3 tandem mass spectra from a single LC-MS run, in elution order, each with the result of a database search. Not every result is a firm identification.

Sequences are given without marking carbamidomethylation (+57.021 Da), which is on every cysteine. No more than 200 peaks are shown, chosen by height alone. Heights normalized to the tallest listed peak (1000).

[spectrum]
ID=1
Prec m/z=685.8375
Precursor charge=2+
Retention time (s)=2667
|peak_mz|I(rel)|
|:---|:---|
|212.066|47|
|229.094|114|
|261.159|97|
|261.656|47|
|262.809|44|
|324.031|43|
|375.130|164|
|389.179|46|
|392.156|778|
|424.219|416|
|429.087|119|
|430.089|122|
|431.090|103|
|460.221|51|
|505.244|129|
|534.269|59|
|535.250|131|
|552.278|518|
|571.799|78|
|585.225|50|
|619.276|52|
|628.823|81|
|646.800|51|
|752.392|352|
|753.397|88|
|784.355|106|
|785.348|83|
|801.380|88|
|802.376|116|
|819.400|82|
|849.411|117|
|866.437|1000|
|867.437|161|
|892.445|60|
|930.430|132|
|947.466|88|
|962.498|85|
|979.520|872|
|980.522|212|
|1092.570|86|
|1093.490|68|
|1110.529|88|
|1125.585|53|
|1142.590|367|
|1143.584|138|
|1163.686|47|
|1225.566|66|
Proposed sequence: NNYLNSIQYNK, probability 99%
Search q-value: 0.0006
Source protein: Merozoite surface protein MSA180 (PF3D7_1014100, Q8IJQ4)
Organism: Plasmodium falciparum
Observed mass: 1369.660 Da
Fragment assignments: 212.066 b2-NH3, 229.094 b2, 261.159 y2, 375.130 b3-NH3, 392.156 b3, 424.219 y3, 505.244 b4, 534.269 y4-H2O, 535.250 y4-NH3, 552.278 y4, 571.799 y9++, 619.276 b5, 628.823 y10++, 752.392 y6, 753.397 y6 iso1, 801.380 b7-H2O, 802.376 b7-NH3, 819.400 b7, 849.411 y7-NH3, 866.437 y7, 867.437 y7 iso1, 930.430 b8-NH3, 947.466 b8, 962.498 y8-NH3, 979.520 y8, 980.522 y8 iso1, 1093.490 b9-NH3, 1110.529 b9, 1142.590 y9, 1143.584 y9 iso1

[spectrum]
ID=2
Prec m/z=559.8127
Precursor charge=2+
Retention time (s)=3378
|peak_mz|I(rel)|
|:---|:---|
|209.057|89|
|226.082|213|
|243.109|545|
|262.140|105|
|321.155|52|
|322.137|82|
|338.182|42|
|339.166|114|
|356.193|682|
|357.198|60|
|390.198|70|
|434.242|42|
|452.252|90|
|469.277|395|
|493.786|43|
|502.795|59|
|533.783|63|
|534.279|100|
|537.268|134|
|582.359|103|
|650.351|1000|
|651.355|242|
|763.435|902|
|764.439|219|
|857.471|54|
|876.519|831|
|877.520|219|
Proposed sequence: NQLIIFQDK, probability 99%
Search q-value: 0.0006
Source protein: Merozoite surface protein MSA180 (PF3D7_1014100, Q8IJQ4)
Organism: Plasmodium falciparum
Observed mass: 1117.611 Da
Fragment assignments: 226.082 b2-NH3, 243.109 b2, 262.140 y2, 338.182 b3-H2O, 339.166 b3-NH3, 356.193 b3, 357.198 b3 iso1, 390.198 y3, 452.252 b4-NH3, 469.277 b4, 493.786 y8-H2O++, 502.795 y8++, 537.268 y4, 582.359 b5, 650.351 y5, 651.355 y5 iso1, 763.435 y6, 764.439 y6 iso1, 876.519 y7, 877.520 y7 iso1

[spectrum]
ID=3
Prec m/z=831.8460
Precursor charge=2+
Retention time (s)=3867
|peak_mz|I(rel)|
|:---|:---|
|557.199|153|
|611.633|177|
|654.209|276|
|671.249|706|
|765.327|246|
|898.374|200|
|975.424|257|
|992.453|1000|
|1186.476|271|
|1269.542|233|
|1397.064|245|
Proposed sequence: TDLFCQNINYM(ox)NN, probability 80% / something else, probability 20%
Observed mass: 1661.677 Da
Fragment assignments: 557.199 y4, 654.209 y5-NH3, 671.249 y5, 765.327 b6, 898.374 y7, 975.424 b8-NH3, 992.453 b8, 1186.476 y9, 1269.542 b10

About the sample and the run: Material from Plasmodium falciparum 3D7 was analysed. Schizont lysates were immunoprecipitated with anti-HA magnetic beads, separated by SDS-PAGE, and Coomassie bands were excised and digested in-gel with trypsin. Nano-LC on a C18 EasySpray column, DDA on an Orbitrap Fusion Lumos. Conditions of this sample: material: schizonts (in human erythrocytes); extract: anti-HA immunoprecipitate, SDS-PAGE gel band; fraction: gel band I. The peptides come from proteins digested with trypsin. Acquisition: CID on Orbitrap Fusion Lumos.